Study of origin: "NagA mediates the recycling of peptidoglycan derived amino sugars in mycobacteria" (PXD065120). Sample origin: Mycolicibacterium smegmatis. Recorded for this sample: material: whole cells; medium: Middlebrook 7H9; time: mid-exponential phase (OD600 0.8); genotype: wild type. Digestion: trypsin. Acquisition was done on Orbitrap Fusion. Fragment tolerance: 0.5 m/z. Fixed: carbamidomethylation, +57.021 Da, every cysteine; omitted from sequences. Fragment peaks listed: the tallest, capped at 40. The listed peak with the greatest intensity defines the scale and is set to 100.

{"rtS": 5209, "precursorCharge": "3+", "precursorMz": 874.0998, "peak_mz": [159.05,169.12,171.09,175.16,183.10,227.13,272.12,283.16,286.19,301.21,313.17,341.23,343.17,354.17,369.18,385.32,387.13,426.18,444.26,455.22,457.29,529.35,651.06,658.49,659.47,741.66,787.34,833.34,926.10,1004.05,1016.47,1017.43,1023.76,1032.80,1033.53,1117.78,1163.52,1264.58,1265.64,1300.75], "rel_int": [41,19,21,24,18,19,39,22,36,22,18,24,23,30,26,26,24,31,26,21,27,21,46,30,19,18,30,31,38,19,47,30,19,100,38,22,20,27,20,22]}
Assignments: y4 at 457.29, y6++ at 301.21, y7 at 658.49, y8 at 787.34, y11 at 1016.47, y12 at 1163.52, y13 at 1264.58, y17++ at 833.34, y19++ at 926.10, y20+++ at 651.06, y21++ at 1004.05, y22++ at 1032.80, y24++ at 1117.78, b2 at 159.05, b3 at 272.12, b4 at 387.13, b5 at 444.26, y2-NH3 at 286.19, y3-NH3 at 343.17, b4-H2O at 369.18, b5-H2O at 426.18, a6 at 529.35, y11 13C at 1017.43, y13 13C at 1265.64
Possible peptides:
  TGLDGIGGVSVLASETFGGDEGSGPGRK | 99%
Modified residues: none | Elemental formula: C110H178N32O42 | Calculated mass: 2619.2776 Da | Source protein: Phosphoribosylformylglycinamidine synthase subunit PurL (purL, I7GEW9) | Location: 230-257 | Organism: Mycolicibacterium smegmatis